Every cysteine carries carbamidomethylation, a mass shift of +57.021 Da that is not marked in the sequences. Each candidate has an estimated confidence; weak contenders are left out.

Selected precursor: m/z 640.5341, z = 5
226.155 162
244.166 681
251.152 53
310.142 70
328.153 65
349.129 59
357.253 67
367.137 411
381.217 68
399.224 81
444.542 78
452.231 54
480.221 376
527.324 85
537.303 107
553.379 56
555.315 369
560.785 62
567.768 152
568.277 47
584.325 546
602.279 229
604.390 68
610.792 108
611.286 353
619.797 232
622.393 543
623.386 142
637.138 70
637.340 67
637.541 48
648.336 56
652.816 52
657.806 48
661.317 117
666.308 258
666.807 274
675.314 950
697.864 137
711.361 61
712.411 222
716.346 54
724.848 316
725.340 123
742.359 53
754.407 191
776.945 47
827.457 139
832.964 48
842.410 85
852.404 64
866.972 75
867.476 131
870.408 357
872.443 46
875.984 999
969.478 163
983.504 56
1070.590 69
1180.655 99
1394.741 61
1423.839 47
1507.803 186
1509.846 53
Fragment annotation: 226.155 y2-H2O, 244.166 y2, 251.152 internal-HI, 310.142 internal-PTE-H2O, 328.153 internal-PTE, 349.129 b3-H2O, 357.253 y3, 367.137 b3, 480.221 b4, 567.768 b11++, 584.325 y15+++, 602.279 b12-H2O++, 611.286 b12++, 666.308 b13-H2O++, 666.807 b13-NH3++, 675.314 b13++, 712.411 y12++, 724.848 b14++, 827.457 y14++, 866.972 y15-H2O++, 867.476 y15-NH3++, 875.984 y15++, 1180.655 y10-H2O
ID: DNHIPERAGSGSQVPTEPKKLEENEVIPK (confidence 90%)
PTMs: none; Chemical formula: C137H224N40O48; Monoisotopic mass: 3197.6317 Da; Explained intensity: 60%; Bonds covered: 10 of 28; Species: Homo sapiens; Observed mass: 3197.634 Da

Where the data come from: Sampled organism(s): Homo sapiens. Breast milk peptide extracts analysed by HPLC-high resolution MS/MS on a Q Exactive instrument; peptides matched to bovine milk proteins. Dissociation method: HCD.